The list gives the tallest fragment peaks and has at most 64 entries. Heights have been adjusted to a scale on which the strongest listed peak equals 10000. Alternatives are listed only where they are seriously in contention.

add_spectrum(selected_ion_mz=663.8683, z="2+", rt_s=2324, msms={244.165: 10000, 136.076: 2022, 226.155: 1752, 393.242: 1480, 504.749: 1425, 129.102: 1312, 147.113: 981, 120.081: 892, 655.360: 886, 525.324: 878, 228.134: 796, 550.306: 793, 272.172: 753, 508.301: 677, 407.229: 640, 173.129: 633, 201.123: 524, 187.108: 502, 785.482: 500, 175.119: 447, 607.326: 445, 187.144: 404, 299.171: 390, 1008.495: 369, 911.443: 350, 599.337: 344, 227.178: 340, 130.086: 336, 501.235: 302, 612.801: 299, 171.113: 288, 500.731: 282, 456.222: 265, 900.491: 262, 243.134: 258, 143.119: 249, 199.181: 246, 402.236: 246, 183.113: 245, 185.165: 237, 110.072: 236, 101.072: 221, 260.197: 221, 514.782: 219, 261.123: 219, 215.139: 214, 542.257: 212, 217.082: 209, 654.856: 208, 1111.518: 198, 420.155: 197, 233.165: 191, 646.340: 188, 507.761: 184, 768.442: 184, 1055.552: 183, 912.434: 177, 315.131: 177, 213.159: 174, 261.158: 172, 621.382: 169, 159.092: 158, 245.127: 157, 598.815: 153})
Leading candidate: LNAQDFIPRPR
Probability correct: 0.99
Also possible: none
Elemental formula: C59H95N19O16
Calculated monoisotopic mass: 1325.7204 Da
Explained intensity: 28%
Bond coverage: 7 of 10
Protein: Uncharacterized protein (PSYICH_LOCUS6839, A0A9P0CX45)
Location: 47-57
Organism: Psylliodes chrysocephalus
Order not fixed by the main ion series: Q4-D5, F6-I7, P8-R9
Explained peaks: 101.072 is imm Q, 120.081 is imm F, 175.119 is y1, 228.134 is b2, 272.172 is y2, 299.171 is b3, 315.131 is int. AQD, 393.242 is y6(2+), 508.301 is y4-NH3, 514.782 is y8(2+), 525.324 is y4, 542.257 is b5, 550.306 is y9(2+), 598.815 is y10-NH3(2+), 607.326 is y10(2+), 621.382 is y5-NH3, 654.856 is precursor-H2O(2+), 655.360 is precursor-NH3(2+), 768.442 is y6-NH3, 785.482 is y6, 1055.552 is b9

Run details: Species: Psylliodes chrysocephalus. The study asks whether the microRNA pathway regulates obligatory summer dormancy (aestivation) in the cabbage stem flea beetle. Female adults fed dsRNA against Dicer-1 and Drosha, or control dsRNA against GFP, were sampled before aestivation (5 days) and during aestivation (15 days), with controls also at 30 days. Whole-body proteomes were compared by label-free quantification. Experimental condition: material: whole body, adult females (pool of 4). For digestion, trypsin was used. Which instrument and fragmentation? Q Exactive and HCD.